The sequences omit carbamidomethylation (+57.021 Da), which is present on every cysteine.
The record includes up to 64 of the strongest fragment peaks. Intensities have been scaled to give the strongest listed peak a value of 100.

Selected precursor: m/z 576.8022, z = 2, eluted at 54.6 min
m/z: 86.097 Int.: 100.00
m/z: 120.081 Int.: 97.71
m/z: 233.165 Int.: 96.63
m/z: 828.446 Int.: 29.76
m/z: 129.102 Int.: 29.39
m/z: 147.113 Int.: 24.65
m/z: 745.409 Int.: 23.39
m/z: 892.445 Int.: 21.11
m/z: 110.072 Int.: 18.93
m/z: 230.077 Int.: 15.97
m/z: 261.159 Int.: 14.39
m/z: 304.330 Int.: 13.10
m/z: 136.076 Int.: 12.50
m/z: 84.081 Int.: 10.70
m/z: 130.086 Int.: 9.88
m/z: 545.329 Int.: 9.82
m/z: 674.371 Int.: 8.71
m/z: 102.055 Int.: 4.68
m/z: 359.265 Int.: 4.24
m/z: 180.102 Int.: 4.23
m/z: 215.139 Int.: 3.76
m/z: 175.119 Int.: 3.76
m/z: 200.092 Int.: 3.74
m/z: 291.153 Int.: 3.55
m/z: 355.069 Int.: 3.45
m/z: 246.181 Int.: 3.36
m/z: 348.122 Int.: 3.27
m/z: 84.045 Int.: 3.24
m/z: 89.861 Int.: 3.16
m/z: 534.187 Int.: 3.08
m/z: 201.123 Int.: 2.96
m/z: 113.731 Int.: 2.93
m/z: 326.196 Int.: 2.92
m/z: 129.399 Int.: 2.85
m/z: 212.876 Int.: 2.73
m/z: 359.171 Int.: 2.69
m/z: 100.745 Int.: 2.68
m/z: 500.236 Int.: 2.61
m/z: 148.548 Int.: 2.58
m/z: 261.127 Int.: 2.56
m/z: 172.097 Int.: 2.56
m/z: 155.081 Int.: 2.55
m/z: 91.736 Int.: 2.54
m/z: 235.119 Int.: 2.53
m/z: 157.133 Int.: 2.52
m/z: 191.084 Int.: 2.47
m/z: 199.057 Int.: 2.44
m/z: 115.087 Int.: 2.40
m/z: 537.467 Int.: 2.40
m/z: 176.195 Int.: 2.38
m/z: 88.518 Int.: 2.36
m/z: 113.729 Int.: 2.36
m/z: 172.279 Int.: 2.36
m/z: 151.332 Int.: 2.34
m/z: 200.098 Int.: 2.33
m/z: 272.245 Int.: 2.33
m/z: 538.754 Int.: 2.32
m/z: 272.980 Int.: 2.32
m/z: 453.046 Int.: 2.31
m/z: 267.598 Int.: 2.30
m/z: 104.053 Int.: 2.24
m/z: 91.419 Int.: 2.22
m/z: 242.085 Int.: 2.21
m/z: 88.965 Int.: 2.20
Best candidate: FIM(ox)AEGELVK (prob. 99%)
Share of listed intensity explained: 75%
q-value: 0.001
Neutral mass: 1151.590 Da
Residues whose order the peaks leave open: F1-I2, G6-E7
Annotation:
84.045  immonium E-H2O
84.081  immonium K-NH3
86.097  immonium L/I
102.055  immonium E
104.053  immonium M
120.081  immonium F
129.102  y1-H2O
130.086  y1-NH3
147.113  y1
233.165  a2
246.181  y2
261.127  internal IM(ox)
261.159  b2
348.122  internal M(ox)AE
359.265  y3
545.329  y5
674.371  y6
745.409  y7
828.446  y8-CH4SO
892.445  y8

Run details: Protease for the digest: trypsin. Spectra were acquired on Q Exactive.